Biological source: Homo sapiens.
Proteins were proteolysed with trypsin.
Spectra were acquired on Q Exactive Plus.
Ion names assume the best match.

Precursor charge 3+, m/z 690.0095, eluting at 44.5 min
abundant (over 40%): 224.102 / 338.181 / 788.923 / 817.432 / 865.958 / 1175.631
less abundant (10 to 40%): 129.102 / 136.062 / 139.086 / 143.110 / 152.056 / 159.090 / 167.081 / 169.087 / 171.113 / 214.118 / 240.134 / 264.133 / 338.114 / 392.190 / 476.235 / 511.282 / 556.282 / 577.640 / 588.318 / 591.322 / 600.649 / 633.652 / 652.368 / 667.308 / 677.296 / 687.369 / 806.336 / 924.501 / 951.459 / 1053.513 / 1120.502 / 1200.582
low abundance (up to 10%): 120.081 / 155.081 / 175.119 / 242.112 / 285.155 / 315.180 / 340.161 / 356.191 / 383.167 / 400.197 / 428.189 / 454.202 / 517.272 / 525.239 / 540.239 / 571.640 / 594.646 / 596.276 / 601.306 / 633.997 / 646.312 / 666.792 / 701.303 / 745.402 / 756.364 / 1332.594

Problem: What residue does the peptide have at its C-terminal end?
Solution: K, that is, lysine.

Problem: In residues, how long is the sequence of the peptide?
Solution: 19 residues long.

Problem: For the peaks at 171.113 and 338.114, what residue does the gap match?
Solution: The observed gap, 167.001, agrees with the residue mass of serine (S) with phosphorylation, 166.998.

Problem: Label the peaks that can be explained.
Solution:
y11+ 1175.631
y14++ 788.923
y16++ 865.958
y15++ 817.432
int PGS-H2O 224.102
y8+ 924.501
y11++ 588.318
y9++ 511.282
y1-H2O+ 129.102
y16+++ 577.640
b3-H3PO4+ 240.134
y12++ 652.368
b3+ 338.114
immonium W 159.090
b2+ 171.113
y13++ 745.402
int PGSW 428.189
y2-H2O+ 315.180
int PGS 242.112

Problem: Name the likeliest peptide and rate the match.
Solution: AVS[Phospho]PGSWKPGPPGSPRPWK - confident